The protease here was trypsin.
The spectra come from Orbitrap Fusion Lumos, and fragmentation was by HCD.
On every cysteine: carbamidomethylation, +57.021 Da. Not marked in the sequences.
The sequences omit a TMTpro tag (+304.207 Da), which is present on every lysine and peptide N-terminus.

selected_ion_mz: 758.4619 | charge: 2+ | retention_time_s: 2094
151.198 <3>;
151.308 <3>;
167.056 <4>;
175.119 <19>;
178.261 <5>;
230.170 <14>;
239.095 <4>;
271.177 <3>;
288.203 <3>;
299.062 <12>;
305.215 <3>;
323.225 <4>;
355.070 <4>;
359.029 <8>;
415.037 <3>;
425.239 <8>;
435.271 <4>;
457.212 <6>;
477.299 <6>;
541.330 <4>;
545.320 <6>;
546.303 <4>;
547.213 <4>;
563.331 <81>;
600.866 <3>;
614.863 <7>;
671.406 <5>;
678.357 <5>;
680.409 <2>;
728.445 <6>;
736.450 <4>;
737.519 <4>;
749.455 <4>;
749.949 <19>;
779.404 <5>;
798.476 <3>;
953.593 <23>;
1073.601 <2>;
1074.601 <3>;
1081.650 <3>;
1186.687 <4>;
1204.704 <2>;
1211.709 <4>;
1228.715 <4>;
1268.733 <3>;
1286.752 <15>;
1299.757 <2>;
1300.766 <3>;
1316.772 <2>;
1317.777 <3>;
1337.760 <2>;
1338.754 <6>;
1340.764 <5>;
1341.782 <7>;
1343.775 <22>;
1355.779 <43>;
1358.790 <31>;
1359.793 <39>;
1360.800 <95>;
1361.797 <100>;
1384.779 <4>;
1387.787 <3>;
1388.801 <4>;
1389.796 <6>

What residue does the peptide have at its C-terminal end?
R, arginine.

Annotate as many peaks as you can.
y1 +R = 175.119, y2 +L = 288.203, y3 +F = 435.271, y4 +Q = 563.331, y5 +D = 678.357, y6 +T = 779.404, b1 +K = 737.519, b3 +TD = 953.593, b4 +Q = 1081.650, b4²⁺ = 541.330, b5 +F = 1228.715, b5²⁺ = 614.863, b6²⁺ +L = 671.406, y2-NH3 = 271.177, y4-H2O = 545.320, y4-NH3 = 546.303, precursor-H2O²⁺ = 749.455, precursor-NH3²⁺ = 749.949, intact tag = 305.215

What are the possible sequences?
KTDQFLR, probability 99%